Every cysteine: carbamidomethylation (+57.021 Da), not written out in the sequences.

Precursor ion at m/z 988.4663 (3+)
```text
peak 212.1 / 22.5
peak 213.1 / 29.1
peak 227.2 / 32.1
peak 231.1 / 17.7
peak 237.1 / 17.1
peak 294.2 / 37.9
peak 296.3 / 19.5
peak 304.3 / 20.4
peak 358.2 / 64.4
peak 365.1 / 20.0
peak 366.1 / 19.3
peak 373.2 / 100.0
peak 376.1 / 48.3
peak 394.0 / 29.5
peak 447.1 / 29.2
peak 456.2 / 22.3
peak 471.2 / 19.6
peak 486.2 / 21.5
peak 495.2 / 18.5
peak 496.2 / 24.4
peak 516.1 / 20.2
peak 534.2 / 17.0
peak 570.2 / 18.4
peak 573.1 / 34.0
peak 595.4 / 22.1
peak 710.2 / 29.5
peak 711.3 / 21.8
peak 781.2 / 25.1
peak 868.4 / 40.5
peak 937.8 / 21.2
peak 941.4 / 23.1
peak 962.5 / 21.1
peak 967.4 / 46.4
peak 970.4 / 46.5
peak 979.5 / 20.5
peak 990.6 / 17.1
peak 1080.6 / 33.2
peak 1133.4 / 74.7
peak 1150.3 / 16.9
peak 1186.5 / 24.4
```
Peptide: ETYASM[+15.9949]PEDERENAMLIVSAHSLPEK
How sure: leaning, 65%
Next best: ETYASMPEDERENAM[+15.9949]LIVSAHSLPEK - doubtful, 25%
Protein match: Coproporphyrin III ferrochelatase (cpfC, P32396); Organism: Bacillus subtilis
Identified fragments, taking the likeliest candidate: b2-H2O (213.1), b2 (231.1), y3 (373.2), b3-H2O (376.1), b3 (394.0), b4-H2O (447.1), y4 (486.2), b5-H2O (534.2), y5 (573.1), y6 (710.2), y7 (781.2), y8 (868.4), y17++ (962.5), y9 (967.4), y10 (1080.6), y20++ (1133.4)

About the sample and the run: Material from Bacillus subtilis subsp. subtilis NCIB 3610 = ATCC 6051 = DSM 10 was analysed. Proteolysis was carried out with trypsin. The technique used to fragment the peptides was HCD. Fragment masses are of low resolution, good to about 0.5 m/z.